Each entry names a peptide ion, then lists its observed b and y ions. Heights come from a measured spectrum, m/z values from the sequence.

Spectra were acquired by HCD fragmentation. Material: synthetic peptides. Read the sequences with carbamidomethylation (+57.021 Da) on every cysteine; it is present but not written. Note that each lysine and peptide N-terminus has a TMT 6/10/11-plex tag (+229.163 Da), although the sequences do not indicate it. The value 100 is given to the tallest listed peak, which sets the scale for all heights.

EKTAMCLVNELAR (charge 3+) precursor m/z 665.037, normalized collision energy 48
175.119/100 y1
246.156/17 y2
358.739/9 b2 2+
359.213/16 b1
359.240/27 y3
409.263/33 b3 2+
444.781/58 b4 2+
488.283/10 y4
510.302/51 b5 2+
590.317/86 b6 2+
602.326/18 y5
646.859/26 b7 2+
696.393/8 b8 2+
701.394/15 y6
716.471/3 b2
753.415/5 b9 2+
814.478/8 y7
817.518/4 b3
888.555/6 b4
974.509/7 y8
1019.596/5 b5
1105.549/5 y9
1176.586/5 y10
1179.627/3 b6
1277.634/4 y11

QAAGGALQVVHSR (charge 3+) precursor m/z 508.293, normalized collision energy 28
175.119/7 y1
200.109/8 y3 2+
249.643/11 y4 2+
262.151/12 y2
299.177/10 y5 2+
358.229/3 b1
363.206/13 y6 2+
399.210/32 y3
419.748/14 y7 2+
429.266/5 b2
455.267/6 y8 2+
483.778/2 y9 2+
498.278/67 y4
500.303/7 b3
512.288/2 y10 2+
557.324/5 b4
597.347/60 y5
614.346/35 b5
631.364/5 b11 2+
674.880/2 b12 2+
685.383/100 b6
725.405/40 y6
798.467/27 b7
838.489/5 y7
926.526/12 b8
1025.594/2 b9
1124.662/2 b10

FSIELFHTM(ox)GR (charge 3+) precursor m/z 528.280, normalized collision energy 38
175.119/7 y1
232.140/10 y2
309.145/31 y5 2+
377.239/13 b1
379.176/8 y3
382.679/8 y6 2+
439.221/2 y7 2+
464.271/38 b2
480.223/33 y4
552.308/5 b7 2+
577.355/38 b3
602.832/2 b8 2+
617.282/19 y5
706.397/100 b4
764.351/6 y6
819.481/43 b5
877.435/2 y7
966.550/16 b6

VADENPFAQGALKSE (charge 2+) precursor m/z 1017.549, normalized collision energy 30
329.239/44 b1
400.276/29 b2
515.303/100 b3
592.350/27 y3
644.345/40 b4
705.434/20 y4
758.388/82 b5
776.472/10 y5
833.493/43 y6
855.441/12 b6
900.506/63 b13 2+
944.022/29 b14 2+
961.552/30 y7
1002.509/20 b7
1032.589/27 y8
1073.547/17 b8
1179.657/7 y9
1201.605/17 b9
1258.627/6 b10
1276.710/60 y10
1329.664/11 b11
1390.753/15 y11
1442.748/10 b12
1519.795/19 y12
1634.822/5 y13
1705.859/13 y14

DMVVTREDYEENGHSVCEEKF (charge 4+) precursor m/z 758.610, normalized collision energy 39
166.086/6 y1
345.197/51 b1
466.265/10 b6 2+
476.238/34 b2
523.344/41 y2
530.787/7 b7 2+
575.306/47 b3
588.300/100 b8 2+
632.813/2 y8 2+
635.626/5 b14 3+
652.387/30 y3
664.637/14 b15 3+
669.832/18 b9 2+
674.374/28 b4
734.353/41 b10 2+
775.422/8 b5
781.429/23 y4
798.874/46 b11 2+
847.388/9 y12 2+
855.896/60 b12 2+
884.406/82 b13 2+
941.460/39 y5
952.936/2 b14 2+
1040.528/20 y6
1127.560/16 y7
1175.593/3 b8